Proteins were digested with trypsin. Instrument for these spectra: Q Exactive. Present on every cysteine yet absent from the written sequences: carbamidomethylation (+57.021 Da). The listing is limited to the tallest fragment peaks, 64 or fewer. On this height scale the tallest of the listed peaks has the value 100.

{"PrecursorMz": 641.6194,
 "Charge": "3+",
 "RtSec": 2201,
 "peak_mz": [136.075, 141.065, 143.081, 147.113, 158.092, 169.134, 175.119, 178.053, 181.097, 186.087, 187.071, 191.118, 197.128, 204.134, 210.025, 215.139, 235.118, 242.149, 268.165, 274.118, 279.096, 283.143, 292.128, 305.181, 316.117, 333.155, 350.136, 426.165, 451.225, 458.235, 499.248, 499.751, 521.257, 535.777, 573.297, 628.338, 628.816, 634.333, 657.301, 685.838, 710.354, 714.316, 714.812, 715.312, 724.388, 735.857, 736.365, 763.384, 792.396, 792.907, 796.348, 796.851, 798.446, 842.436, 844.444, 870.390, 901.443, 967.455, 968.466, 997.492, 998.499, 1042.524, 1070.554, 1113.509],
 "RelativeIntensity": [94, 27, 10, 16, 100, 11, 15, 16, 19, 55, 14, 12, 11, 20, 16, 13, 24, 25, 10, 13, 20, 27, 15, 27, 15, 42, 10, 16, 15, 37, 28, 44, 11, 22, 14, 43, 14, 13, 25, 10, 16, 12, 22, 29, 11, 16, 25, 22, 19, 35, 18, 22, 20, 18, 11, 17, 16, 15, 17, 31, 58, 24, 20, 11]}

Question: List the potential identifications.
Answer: NAFYDAEDPHELSETGK
P(correct): 99%

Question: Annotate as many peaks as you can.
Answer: Y immonium = 136.075 | y1+ = 147.113 | a2+ = 158.092 | b2+ = 186.087 | y2+ = 204.134 | y3+ = 305.181 | b3+ = 333.155 | internal YDA = 350.136 | internal FYD = 426.165 | y9++ = 499.248 | y5+ = 521.257 | y13++ = 714.316 | y7+ = 763.384 | y9+ = 997.492

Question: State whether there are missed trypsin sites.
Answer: None.

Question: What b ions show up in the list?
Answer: b2 and b3.